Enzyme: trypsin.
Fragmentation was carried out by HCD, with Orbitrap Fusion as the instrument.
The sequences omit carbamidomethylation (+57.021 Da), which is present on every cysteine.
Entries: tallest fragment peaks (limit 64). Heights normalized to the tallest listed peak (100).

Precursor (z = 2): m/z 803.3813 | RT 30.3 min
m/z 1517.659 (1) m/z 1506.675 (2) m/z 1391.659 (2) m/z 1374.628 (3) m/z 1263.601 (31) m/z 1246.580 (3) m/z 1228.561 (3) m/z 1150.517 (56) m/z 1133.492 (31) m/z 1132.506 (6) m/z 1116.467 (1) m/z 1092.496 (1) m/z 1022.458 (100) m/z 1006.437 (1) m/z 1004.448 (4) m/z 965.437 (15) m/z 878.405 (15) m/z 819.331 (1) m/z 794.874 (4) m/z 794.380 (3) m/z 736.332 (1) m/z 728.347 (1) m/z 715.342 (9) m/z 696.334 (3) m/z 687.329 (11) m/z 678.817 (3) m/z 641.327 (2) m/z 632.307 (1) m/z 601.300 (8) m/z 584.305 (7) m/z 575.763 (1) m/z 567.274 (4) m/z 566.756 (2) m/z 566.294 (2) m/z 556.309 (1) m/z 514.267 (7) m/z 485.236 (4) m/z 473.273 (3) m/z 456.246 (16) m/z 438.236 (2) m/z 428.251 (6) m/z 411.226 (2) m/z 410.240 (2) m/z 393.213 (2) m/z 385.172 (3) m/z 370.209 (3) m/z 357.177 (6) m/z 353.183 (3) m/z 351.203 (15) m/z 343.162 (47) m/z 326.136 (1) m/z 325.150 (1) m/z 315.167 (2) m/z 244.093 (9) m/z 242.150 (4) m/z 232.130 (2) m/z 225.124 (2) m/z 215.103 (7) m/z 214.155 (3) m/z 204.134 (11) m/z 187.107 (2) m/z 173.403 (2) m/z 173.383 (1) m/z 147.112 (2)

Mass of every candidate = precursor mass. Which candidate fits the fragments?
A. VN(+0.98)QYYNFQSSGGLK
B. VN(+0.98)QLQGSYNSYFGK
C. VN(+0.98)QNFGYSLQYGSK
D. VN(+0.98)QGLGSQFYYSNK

The answer is B. The number of matched b and y ions is 8 for A, 22 for B, 8 for C and 8 for D.

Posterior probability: 98%
Annotation: 147.112 = y1, 187.107 = a2, 204.134 = y2, 214.155 = int(QL-CO), 215.103 = b2, 242.150 = int(QL), 244.093 = int(N(+0.98)Q), 315.167 = a3, 325.150 = b3-H2O, 326.136 = b3-NH3, 343.162 = b3, 351.203 = y3, 357.177 = int(N(+0.98)QL), 370.209 = int(QLQ), 428.251 = a4, 438.236 = b4-H2O, 456.246 = b4, 485.236 = int(N(+0.98)QLQ), 514.267 = y4, 556.309 = a5, 566.294 = b5-H2O, 566.756 = y10-H2O²⁺, 567.274 = b5-NH3, 575.763 = y10²⁺, 584.305 = b5, 601.300 = y5, 632.307 = y11²⁺, 641.327 = b6, 687.329 = y12-H2O²⁺, 696.334 = y12²⁺, 715.342 = y6, 794.380 = prec-H2O²⁺, 794.874 = prec-NH3²⁺, 878.405 = y7, 965.437 = y8, 1004.448 = y9-H2O, 1022.458 = y9, 1092.496 = b10, 1132.506 = y10-H2O, 1133.492 = y10-NH3, 1150.517 = y10, 1246.580 = y11-NH3, 1263.601 = y11, 1374.628 = y12-NH3, 1391.659 = y12, 1506.675 = y13